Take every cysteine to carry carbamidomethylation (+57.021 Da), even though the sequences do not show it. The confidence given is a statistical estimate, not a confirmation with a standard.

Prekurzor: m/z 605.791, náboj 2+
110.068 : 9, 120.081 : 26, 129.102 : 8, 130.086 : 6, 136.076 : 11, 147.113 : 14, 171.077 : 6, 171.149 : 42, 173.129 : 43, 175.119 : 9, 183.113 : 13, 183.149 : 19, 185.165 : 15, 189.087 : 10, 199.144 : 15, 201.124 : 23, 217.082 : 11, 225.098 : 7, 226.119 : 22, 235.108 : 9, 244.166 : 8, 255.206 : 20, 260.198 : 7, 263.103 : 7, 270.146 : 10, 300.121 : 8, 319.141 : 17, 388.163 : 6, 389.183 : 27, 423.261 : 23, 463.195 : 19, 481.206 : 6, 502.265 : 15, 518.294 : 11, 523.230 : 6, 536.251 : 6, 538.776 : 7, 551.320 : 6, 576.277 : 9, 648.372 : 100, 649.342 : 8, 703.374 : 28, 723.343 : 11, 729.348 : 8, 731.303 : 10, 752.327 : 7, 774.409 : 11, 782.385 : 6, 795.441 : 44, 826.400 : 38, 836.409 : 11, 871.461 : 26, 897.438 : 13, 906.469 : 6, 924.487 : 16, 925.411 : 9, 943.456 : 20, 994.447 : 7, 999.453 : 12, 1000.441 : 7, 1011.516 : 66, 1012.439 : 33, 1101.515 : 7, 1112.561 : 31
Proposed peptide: VVSSDFIGSHY
Confidence: strong
Other contenders: none
Mods: none | Molecular formula: C55H79N13O18 | Explained intensity: 18% | Bonds covered: 6 of 10 | Observed mass: 1209.567 Da | Order not shown by the fragments: S4-D5, G8-S9, H10-Y11
Peak labels: imm F 120.081 | imm Y 136.076 | a2 171.149 | b2 199.144 | y2 319.141 | y3-H2O 388.163 | y4 463.195 | y5 576.277 | y6 723.343 | y8 925.411 | y9 1012.439

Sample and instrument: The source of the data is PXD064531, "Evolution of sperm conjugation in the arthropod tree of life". Sample conditions: organism: Cuerna striata; material: spermatostyles (pooled from several males); extract: SDS-PAGE gel slice, in-gel tryptic digest; fraction: gel slice 2. Digested with trypsin. Acquired on Orbitrap Fusion Lumos.